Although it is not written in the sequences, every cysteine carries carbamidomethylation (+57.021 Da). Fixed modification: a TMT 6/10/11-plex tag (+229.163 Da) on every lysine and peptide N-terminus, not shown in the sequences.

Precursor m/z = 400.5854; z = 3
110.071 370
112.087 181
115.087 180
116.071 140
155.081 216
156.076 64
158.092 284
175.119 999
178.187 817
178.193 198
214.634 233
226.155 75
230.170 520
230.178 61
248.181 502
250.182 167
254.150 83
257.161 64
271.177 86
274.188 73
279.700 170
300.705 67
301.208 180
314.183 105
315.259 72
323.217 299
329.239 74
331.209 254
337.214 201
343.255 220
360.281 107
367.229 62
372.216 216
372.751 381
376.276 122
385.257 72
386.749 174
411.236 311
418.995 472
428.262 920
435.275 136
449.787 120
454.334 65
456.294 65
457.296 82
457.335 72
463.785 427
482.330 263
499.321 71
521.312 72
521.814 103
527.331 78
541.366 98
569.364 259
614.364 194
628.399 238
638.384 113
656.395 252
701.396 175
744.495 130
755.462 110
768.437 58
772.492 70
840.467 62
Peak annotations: y1 = 175.119 | y2 = 274.188 | y3 = 331.209 | y4 = 428.262 | y4^2 = 214.634 | y5 = 527.331 | y6 = 614.364 | y7 = 701.396 | b1 = 343.255 | b2^2 = 250.182 | b4^2 = 337.214 | b5 = 772.492 | b5^2 = 386.749 | b6^2 = 435.275 | b7^2 = 463.785 | y1-NH3 = 158.092 | y2-NH3 = 257.161 | y3-NH3 = 314.183 | y4-NH3 = 411.236 | y8-NH3 = 840.467 | b2-NH3 = 482.330 | b3-NH3 = 569.364 | b4-NH3 = 656.395 | b5-NH3 = 755.462 | a1 = 315.259 | a5 = 744.495 | int PG = 155.081 | int VPG = 254.150 | immonium R-NH3 = 112.087 | whole tag = 230.170
Peptide matches: {"LRSSVPGVR": "99%"}
Formula: C49[13C]4H95N16[15N]O14 | Matched intensity: 55% | Protein: Vimentin (VIM, P08670) | Taxon: Homo sapiens | Neutral mass: 1198.734 Da | Order not shown by the fragments: none

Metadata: Species sampled: Homo sapiens. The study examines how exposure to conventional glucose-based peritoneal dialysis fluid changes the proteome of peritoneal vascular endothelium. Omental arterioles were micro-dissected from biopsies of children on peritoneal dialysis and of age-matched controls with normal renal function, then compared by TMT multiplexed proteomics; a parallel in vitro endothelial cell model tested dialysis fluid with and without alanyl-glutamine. Protease used: trypsin. The spectra come from Q Exactive, and fragmentation was by HCD.